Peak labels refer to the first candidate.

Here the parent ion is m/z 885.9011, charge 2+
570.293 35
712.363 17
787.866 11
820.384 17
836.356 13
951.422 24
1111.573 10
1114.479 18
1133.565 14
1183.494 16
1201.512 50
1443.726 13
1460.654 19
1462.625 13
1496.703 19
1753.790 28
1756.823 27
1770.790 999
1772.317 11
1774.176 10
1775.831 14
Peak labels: 570.293 -> y4, 820.384 -> y6 +YS, 951.422 -> b9, 1114.479 -> b10 +Y, 1201.512 -> b11 +S, 1183.494 -> b11-H2O, 1770.790 -> precursor
Potential peptides: {"[Gln->pyro-Glu]-QSPASPERDYSPYYK": "60%"}
Observed mass: 1769.788 Da

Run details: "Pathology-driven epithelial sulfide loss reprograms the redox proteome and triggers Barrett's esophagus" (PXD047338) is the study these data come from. In terms of species, the sample is from Homo sapiens. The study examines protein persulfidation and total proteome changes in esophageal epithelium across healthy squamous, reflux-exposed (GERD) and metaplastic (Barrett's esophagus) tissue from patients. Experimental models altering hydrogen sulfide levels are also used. Conditions of this sample: material: esophageal biopsy. Digestion protease: trypsin. Tandem mass spectra were obtained on timsTOF Pro 2.